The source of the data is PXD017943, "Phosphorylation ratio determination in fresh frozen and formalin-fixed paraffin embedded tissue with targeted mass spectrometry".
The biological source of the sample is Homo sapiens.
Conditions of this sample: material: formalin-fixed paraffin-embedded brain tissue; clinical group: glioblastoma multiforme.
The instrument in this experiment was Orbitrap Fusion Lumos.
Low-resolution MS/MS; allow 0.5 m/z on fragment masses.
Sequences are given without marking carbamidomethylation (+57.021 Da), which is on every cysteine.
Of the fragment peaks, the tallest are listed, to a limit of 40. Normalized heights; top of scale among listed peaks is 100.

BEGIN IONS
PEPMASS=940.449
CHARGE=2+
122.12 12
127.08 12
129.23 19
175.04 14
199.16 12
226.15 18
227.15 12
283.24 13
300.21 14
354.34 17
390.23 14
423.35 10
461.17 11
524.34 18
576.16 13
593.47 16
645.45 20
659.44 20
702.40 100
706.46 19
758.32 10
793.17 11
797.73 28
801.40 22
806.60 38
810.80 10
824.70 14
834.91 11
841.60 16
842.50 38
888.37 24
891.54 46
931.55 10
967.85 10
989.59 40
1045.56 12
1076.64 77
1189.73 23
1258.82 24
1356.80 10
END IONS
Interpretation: IGPQQS[Phospho]ISTSVGPSASQR [99%]
PTMs: phosphorylation on S6
Formula: C74H127N24O31P
Share of listed intensity explained: 56%
Bonds covered: 11 of 17
Protein's organism: Homo sapiens
Observed mass: 1878.883 Da
Stretches of unproven order: I1-Q5, P13-S14, S16-Q17
Fragment ions: y1 at 175.04 | y3 at 390.23 | y4 at 461.17 | b5 at 524.34 | b6-H3PO4 at 593.47 | y6 at 645.45 | y7 at 702.40 | b7-H3PO4 at 706.46 | y8 at 801.40 | y16-H3PO4^2 at 806.60 | y9 at 888.37 | precursor-H2O^2 at 931.55 | y10 at 989.59 | y11 at 1076.64 | y12 at 1189.73 | y13-H3PO4 at 1258.82 | y13 at 1356.80